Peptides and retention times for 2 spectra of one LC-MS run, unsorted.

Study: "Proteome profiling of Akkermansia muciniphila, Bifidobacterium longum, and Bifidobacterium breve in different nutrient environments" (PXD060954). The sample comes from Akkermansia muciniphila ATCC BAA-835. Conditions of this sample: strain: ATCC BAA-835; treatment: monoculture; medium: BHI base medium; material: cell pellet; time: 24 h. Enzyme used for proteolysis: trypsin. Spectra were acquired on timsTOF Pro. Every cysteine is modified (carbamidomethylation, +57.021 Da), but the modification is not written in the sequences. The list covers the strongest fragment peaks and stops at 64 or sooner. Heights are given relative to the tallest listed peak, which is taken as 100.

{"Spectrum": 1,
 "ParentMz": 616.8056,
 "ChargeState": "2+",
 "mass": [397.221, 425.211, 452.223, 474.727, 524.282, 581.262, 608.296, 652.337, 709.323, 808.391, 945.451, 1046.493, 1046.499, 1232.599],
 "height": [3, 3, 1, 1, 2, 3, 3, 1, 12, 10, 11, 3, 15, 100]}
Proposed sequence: SVTHVQENYR (firm)
Explained peaks: 452.223 (y3), 581.262 (y4), 709.323 (y5), 808.391 (y6), 945.451 (y7), 1046.499 (y8), 425.211 (b4), 524.282 (b5), 652.337 (b6), 608.296 (precursor-NH3 2+), 1232.599 (precursor)
tR = 7.8 min

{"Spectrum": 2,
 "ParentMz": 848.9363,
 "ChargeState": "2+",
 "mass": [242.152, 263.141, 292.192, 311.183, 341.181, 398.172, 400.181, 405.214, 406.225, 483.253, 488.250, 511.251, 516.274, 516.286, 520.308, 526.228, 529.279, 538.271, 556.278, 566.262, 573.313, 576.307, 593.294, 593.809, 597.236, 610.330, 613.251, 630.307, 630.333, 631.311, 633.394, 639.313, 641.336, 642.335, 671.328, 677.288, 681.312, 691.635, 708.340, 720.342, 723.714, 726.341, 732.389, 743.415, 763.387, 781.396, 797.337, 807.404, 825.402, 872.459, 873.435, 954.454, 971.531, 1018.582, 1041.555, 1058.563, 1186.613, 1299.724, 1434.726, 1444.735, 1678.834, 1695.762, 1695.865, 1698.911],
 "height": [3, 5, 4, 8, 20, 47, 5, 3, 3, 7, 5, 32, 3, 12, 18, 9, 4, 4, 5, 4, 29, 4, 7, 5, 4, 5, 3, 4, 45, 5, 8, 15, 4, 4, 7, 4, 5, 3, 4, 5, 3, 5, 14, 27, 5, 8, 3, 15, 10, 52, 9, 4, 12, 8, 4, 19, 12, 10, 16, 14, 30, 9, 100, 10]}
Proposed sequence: SFYIQSVEIGGPRPF (firm)
Explained peaks: 263.141 (y2), 516.286 (y4), 573.313 (y5), 630.333 (y6), 743.415 (y7), 872.459 (y8), 971.531 (y9), 1058.563 (y10), 1186.613 (y11), 593.809 (y11 2+), 1299.724 (y12), 398.172 (b3), 511.251 (b4), 639.313 (b5), 726.341 (b6), 825.402 (b7), 954.454 (b8), 1434.726 (b13), 556.278 (y5-NH3), 1041.555 (y10-NH3), 1444.735 (y13-H2O), 708.340 (b6-H2O), 807.404 (b7-H2O), 311.183 (int. GPR), 405.214 (int. YIQ)
tR = 22.4 min